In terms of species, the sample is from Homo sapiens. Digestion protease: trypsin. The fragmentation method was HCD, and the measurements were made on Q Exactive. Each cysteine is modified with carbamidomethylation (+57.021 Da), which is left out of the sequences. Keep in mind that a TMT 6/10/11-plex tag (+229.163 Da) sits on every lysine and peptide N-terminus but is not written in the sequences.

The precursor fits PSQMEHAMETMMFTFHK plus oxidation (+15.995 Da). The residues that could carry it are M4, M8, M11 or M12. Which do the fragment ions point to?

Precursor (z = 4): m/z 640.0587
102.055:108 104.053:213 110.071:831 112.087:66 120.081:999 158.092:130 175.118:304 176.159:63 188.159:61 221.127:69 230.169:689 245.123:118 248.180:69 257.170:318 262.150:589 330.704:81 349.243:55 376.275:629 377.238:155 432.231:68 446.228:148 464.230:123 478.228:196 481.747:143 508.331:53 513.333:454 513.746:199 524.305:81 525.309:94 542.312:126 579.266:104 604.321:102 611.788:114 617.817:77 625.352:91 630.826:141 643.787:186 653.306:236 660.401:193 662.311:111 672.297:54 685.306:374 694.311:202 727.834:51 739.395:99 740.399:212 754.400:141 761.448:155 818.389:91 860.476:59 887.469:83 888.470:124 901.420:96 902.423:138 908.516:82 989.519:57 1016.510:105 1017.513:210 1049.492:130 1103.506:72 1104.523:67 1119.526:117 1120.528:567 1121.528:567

Assigned site M4: PSQM[+15.9949]EHAMETMMFTFHK. The ions b6 2+ at 478.228, b7 2+ at 513.746 and b5 at 818.389 fit M4 and not M8. The ions b6 2+ at 478.228, b7 2+ at 513.746 and b10 2+ at 694.311 fit M4 and not M11. Judged by b6 2+ at 478.228, b7 2+ at 513.746 and b10 2+ at 694.311, the fit is to M4 and not to M12.

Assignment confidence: almost certain, 99%
Fragment ions:
imm(E) 102.055
imm(M) 104.053
imm(H) 110.071
imm(F) 120.081
cleaved tag 230.169
y2 2+ 257.170
y3 2+ 330.704
y1 376.275
b6 2+ 478.228
y2 513.333
b7 2+ 513.746
b3-H2O 524.305
b3 542.312
b8 2+ 579.266
b4-CH4SO 625.352
b9 2+ 643.787
y3 660.401
b10-H2O 2+ 685.306
b10 2+ 694.311
y4 761.448
b5 818.389
y5 908.516